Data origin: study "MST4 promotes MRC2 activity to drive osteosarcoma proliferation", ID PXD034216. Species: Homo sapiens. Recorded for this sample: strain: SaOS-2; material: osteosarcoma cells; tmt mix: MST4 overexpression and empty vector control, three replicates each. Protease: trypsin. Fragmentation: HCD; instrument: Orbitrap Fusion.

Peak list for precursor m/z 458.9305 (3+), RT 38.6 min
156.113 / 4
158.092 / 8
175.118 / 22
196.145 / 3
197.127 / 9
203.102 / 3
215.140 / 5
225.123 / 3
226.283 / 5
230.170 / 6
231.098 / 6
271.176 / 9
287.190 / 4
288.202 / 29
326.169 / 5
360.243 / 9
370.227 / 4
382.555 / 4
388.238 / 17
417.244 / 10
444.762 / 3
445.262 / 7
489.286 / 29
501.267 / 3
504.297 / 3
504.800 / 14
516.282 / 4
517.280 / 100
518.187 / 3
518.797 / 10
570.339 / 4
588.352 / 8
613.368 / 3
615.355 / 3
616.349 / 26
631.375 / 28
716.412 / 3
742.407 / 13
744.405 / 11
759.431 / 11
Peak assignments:
| m/z | ion |
|---|---|
| 175.118 | y1 +R |
| 288.202 | y2 +L |
| 417.244 | y3 +E |
| 631.375 | y5 +LT |
| 759.431 | y6 +Q |
| 287.190 | b1 +(+229.16)-G |
| 388.238 | b2 +T |
| 517.280 | b3 +E |
| 616.349 | b4 +V |
| 744.405 | b5 +Q |
| 158.092 | y1-NH3 |
| 271.176 | y2-NH3 |
| 501.267 | y4-NH3 |
| 613.368 | y5-H2O |
| 742.407 | y6-NH3 |
| 370.227 | b2-H2O |
| 360.243 | a2 |
| 489.286 | a3 |
| 588.352 | a4 |
| 716.412 | a5 |
| 197.127 | LT-H2O internal |
| 203.102 | TE-CO internal |
| 215.140 | LT internal |
| 231.098 | TE internal |
| 230.170 | intact tag |
Match: (+229.16)-GTEVQLTELR
Conf.: 0.99
Molecular formula: C56[13C]4H104N15[15N]O20
Precursor mass error: -1.5 ppm
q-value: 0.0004
Taxon: Homo sapiens
Order not shown by the fragments: L6-T7